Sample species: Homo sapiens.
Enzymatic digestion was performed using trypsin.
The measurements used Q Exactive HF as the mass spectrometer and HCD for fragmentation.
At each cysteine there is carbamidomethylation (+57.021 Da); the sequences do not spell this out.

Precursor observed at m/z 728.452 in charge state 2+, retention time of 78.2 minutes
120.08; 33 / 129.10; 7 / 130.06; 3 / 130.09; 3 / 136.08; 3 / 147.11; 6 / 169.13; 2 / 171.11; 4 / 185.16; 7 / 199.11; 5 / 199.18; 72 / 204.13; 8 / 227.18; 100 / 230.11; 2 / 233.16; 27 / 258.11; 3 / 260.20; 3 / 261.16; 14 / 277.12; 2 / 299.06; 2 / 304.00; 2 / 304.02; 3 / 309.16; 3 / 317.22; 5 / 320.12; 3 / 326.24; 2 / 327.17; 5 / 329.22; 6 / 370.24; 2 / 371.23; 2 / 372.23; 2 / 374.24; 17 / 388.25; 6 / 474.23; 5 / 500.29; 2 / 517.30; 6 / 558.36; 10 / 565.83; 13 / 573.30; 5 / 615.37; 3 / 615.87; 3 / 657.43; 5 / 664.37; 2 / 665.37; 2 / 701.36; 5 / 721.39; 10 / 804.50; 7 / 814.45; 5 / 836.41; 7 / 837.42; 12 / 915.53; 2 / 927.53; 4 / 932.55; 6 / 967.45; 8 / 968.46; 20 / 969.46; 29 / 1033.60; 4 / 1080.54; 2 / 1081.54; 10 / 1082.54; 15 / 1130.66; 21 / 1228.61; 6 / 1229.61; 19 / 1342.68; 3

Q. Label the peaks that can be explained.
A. [(120.08, "imm(F)"), (129.10, "y1-H2O"), (130.09, "y1-NH3"), (147.11, "y1"), (171.11, "internal IG"), (199.11, "internal PT"), (199.18, "a2"), (204.13, "y2"), (227.18, "b2"), (230.11, "internal TQ"), (309.16, "internal PTQ-H2O"), (317.22, "y3"), (326.24, "b3"), (327.17, "internal PTQ"), (329.22, "y7²⁺"), (474.23, "internal PTQF"), (517.30, "y10²⁺"), (558.36, "y6"), (565.83, "y11²⁺"), (573.30, "internal PTQFV"), (615.37, "y12²⁺"), (615.87, "y12²⁺ M+1"), (657.43, "y7"), (804.50, "y8"), (915.53, "y9-NH3"), (932.55, "y9"), (1033.60, "y10"), (1130.66, "y11")]

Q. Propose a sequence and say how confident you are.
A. LLVPTQFVGAIIGK - high; alternatively ILVPTQFVGAIIGK - very low
Another precursor seems to contribute: ILFIMDGFEQLK, 2+, precursor 727.39. Ions: y2 260.20, b3 374.24, y3 388.25, y5 664.37, y6 721.39, y7 836.41, y8 967.45, y9 1080.54